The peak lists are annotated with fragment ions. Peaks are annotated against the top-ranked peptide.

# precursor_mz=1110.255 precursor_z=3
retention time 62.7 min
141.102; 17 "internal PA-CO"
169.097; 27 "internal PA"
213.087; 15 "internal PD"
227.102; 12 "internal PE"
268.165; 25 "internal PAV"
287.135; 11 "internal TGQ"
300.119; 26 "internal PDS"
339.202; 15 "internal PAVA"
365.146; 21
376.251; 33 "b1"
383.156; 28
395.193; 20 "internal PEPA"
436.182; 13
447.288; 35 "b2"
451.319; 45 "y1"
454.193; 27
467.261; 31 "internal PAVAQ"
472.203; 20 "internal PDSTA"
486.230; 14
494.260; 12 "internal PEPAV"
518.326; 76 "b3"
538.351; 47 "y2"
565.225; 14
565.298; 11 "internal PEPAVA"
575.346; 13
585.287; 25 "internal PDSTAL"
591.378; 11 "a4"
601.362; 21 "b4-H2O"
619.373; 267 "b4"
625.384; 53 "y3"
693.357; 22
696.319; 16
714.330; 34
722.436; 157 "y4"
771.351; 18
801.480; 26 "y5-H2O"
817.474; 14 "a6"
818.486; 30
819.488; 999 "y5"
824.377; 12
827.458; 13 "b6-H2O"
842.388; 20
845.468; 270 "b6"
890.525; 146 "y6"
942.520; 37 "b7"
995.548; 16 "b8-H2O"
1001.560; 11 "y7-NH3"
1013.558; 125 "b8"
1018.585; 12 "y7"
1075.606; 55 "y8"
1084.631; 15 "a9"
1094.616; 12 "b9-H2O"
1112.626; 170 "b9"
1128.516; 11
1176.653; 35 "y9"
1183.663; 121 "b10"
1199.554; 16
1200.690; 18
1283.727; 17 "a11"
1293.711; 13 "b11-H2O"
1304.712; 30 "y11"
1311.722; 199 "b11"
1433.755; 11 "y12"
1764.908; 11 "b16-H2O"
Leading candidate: (tmtpro)-AAATPEPAVAQPDSTALEGATGQAPPSSK(tmtpro)
Confidence: 99%
Lower-ranked matches: none found
PTMs: a TMTpro tag on the N-terminus and a TMTpro tag on K29
Monoisotopic mass: 3327.7444 Da
Explained intensity: 91%
Cleavages seen: 21 of 28
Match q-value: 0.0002
Protein's organism: Rattus norvegicus
Precursor neutral mass: 3327.743 Da
Residues the ladder does not order: P5-E6, P12-L17, G19-A20

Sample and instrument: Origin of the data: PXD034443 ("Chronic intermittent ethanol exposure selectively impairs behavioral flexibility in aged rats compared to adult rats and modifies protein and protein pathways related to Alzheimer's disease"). Taxon: Rattus norvegicus. Recorded for this sample: material: hippocampus; time: aged (70 weeks old at start); tmt mix: ethanol gavage and water gavage rats; fraction: 17. The sample was digested using trypsin. MS/MS acquired on Q Exactive HF.